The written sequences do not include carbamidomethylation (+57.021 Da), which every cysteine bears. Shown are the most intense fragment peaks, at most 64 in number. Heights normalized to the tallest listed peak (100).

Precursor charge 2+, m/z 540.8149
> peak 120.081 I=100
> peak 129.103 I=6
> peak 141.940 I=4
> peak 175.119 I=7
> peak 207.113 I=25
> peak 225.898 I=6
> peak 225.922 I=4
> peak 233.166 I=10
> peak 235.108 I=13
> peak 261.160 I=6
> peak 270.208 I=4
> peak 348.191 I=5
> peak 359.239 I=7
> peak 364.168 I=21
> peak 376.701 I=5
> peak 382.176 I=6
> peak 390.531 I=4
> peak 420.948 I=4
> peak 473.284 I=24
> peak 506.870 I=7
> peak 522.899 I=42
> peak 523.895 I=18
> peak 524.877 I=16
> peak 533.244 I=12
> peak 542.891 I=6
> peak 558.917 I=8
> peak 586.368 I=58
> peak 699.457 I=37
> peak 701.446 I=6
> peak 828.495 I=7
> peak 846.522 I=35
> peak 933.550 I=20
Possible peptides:
1. FSFLLNALR - 0.99
Mods: none
Monoisotopic mass: 1079.6128 Da
Precursor mass error: +2.3 ppm
Matched intensity: 70%
Neutral mass: 1079.615 Da
Residues whose order the peaks leave open: A7-L8
Fragment assignments: Imm-F (120.08), y1 (175.12), a2 (207.11), int FL-CO (233.17), b2 (235.11), int FL (261.16), int SFL (348.19), y3 (359.24), b3-H2O (364.17), b3 (382.18), y4 (473.28), y5 (586.37), y6 (699.46), y7 (846.52), y8 (933.55)

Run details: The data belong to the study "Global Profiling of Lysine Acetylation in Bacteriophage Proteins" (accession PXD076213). Digestion: trypsin. The peptide ions were fragmented by HCD; the mass spectrometer was Q Exactive HF.